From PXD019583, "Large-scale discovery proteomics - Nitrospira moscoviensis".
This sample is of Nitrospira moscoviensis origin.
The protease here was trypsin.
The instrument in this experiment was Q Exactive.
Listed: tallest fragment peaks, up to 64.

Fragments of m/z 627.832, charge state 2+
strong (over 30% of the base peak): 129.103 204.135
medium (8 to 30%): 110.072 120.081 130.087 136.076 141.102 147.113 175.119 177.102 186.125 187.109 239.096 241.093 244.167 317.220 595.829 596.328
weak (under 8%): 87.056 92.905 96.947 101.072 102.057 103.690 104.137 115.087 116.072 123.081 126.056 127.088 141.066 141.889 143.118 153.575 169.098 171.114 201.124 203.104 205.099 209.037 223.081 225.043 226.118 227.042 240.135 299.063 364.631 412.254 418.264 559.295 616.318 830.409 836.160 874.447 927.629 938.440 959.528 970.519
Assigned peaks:
y1-H2O: 129.10
y2: 204.14
y1: 147.11
immonium F: 120.08
a2: 177.10
y2-H2O: 186.13
y1-NH3: 130.09
y3: 317.22
p-CH4SO++ iso1: 596.33
p-CH4SO++: 595.83
y2-NH3: 187.11
b8-CH4SO: 874.45
b2: 205.10
b8: 938.44
y4: 418.26
Leading candidate: GFTDRM[+15.9949]ITLGK
Conf.: confident
Close rivals: none
Calculated mass: 1253.6438 Da
Bonds covered: 5 of 10
Neutral mass: 1253.649 Da
Stretches of unproven order: G1-F2, T3-I7